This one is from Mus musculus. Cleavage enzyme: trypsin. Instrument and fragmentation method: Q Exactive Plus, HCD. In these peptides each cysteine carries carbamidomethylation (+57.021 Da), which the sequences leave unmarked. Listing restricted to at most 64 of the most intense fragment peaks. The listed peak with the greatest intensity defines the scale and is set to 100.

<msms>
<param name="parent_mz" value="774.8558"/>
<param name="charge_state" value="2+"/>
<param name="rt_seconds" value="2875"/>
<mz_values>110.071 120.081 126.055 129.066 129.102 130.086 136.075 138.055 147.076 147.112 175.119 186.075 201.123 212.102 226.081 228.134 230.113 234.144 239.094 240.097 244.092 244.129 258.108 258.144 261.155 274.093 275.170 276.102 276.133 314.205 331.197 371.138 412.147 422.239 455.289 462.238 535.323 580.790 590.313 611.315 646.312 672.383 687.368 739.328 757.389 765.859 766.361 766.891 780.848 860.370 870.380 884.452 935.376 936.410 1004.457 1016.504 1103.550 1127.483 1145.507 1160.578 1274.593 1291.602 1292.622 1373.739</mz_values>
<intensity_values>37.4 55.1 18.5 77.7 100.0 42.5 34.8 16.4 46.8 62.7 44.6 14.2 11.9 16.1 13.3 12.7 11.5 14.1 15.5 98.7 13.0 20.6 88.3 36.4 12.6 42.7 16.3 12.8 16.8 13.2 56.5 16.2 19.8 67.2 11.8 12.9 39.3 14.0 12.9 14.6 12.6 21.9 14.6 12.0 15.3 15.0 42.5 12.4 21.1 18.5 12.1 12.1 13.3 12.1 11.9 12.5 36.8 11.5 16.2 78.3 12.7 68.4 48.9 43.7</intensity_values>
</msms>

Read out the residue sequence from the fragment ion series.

At charge 2+, a precursor m/z of 774.8558 gives a neutral mass of 1547.697 Da.

From the C-terminus, the y series, with water plus one proton (19.018) as its origin:
y1 147.112: +128.094 = K
y2 275.170: +128.058 = Q
y3 422.239: +147.069 = F
y4 535.323: +113.084 = L/I
y5 672.383: +137.060 = H
y(n) 1016.504: +344.121 = an open gap
y(n) 1103.550: +87.046 = S
y(n) 1160.578: +57.028 = G
y(n) 1291.602: +131.024 = M
From the last y ion to the intact peptide (MH+): 257.10 = a gap (could be A + W, or C(+57.02) + P, or E + Q, in either order)

b series, reading in from the N-terminus, initial value a proton (1.007):
b2 258.108: +257.101 = a gap (could be A + W, or C(+57.02) + P, or E + Q, in either order)
b(n) 1127.483: +869.375 = an open gap
Last b ion to MH+ minus water: 403.21 = an open gap

Sequence with mass gaps: <257.101>MGS<344.121>HLFQK. L stands for leucine or isoleucine, which have the same mass.

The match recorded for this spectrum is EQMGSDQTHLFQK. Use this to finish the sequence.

257.101 Da is EQ, whose residues add up to 257.101.
344.121 Da is DQT, whose residues add up to 344.133.
The peptide's calculated mass is 1547.704 Da.

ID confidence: firm
Fragment ions: Imm-H (110.071), Imm-F (120.081), y1-H2O (129.102), y1-NH3 (130.086), y1 (147.112), a2 (230.113), b2-H2O (240.097), DQ internal (244.092), b2 (258.108), y2-NH3 (258.144), y2 (275.170), MGS internal (276.102), FQ internal (276.133), b3-H2O (371.138), y3 (422.239), y4 (535.323), y10²⁺ (580.790), y11²⁺ (646.312), y5 (672.383), prec-H2O²⁺ (765.859), y7-NH3 (884.452), y8 (1016.504), y9 (1103.550), b10 (1127.483), y10 (1160.578), y11-NH3 (1274.593), y11 (1291.602)